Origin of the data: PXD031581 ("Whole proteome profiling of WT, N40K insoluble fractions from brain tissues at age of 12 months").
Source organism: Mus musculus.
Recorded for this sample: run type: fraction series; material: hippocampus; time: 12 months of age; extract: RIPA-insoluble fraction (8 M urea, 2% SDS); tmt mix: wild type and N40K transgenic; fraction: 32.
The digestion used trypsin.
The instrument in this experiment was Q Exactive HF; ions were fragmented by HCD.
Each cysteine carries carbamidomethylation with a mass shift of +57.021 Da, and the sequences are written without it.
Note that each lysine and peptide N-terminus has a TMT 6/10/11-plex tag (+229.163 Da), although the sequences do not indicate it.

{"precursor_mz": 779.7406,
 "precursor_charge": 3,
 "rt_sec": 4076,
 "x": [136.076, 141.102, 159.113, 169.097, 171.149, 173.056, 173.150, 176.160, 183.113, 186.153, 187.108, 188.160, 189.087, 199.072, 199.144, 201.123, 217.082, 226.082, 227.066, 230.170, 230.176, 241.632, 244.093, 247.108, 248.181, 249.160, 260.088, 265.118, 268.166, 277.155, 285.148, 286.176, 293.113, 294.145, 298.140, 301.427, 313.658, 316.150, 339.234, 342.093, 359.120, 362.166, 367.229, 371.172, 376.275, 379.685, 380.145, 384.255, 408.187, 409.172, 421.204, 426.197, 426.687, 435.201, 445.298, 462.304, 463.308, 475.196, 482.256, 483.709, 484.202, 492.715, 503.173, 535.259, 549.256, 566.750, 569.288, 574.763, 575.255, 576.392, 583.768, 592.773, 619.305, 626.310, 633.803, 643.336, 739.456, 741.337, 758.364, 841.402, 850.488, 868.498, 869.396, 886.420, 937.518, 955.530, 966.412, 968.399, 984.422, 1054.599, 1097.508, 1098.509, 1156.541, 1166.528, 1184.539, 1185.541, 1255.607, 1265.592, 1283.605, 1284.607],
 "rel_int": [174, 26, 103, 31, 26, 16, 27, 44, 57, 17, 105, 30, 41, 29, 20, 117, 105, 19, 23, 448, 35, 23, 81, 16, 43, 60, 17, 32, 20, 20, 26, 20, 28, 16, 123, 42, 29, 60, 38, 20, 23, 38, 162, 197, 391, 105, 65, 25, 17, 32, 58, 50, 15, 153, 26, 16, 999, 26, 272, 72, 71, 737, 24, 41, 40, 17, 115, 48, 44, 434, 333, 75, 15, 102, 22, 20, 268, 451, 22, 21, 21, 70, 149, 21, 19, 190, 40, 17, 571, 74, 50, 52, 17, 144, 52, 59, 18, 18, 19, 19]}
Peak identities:
- y1, 376.28
- y2, 463.31
- y3, 576.39
- y4, 739.46
- y5, 868.50
- y6, 955.53
- y7, 1054.60
- b1, 367.23
- b2, 482.26
- b2++, 241.63
- b3, 569.29
- b3++, 285.15
- b4, 626.31
- b4++, 313.66
- b5, 741.34
- b5++, 371.17
- b6, 869.40
- b6++, 435.20
- b7, 984.42
- b7++, 492.72
- b8, 1097.51
- b8++, 549.26
- b9, 1184.54
- b9++, 592.77
- b10, 1283.61
- y2-H2O, 445.30
- y5-H2O, 850.49
- y6-H2O, 937.52
- b5-H2O++, 362.17
- b6-H2O++, 426.20
- b6-NH3++, 426.69
- b7-H2O, 966.41
- b7-H2O++, 483.71
- b7-NH3++, 484.20
- b9-H2O, 1166.53
- b9-H2O++, 583.77
- b10-H2O, 1265.59
- a1, 339.23
- a6, 841.40
- a9, 1156.54
- a10, 1255.61
- int SV-CO, 159.11
- int SV-H2O, 169.10
- int VV-CO, 171.15
- int GD, 173.06
- int IS-H2O, 183.11
- int SV, 187.11
- int SE-CO, 189.09
- int SE-H2O, 199.07
- int VV, 199.14
- int IS, 201.12
- int SE, 217.08
- int DQ, 244.09
- int YI-CO, 249.16
- int DSG, 260.09
- int EY-CO, 265.12
- int SVV-H2O, 268.17
- int YI, 277.16
- int SVV, 286.18
- int EY, 293.11
- int DIS-H2O, 298.14
- int DIS, 316.15
- int DQD, 359.12
- int SEY, 380.15
- Imm-Y, 136.08
- whole tag, 230.17
- b8 13C, 1098.51
- b9 13C, 1185.54
- b10 13C, 1284.61
Matches:
1. HDSGDQDISVVSEYISK 99%
Chemical formula: C95[13C]8H163N23[15N]2O36; Error: +4.2 ppm; Bonds covered: 16 of 16; Neutral mass: 2336.200 Da; Order not fixed by the main ion series: none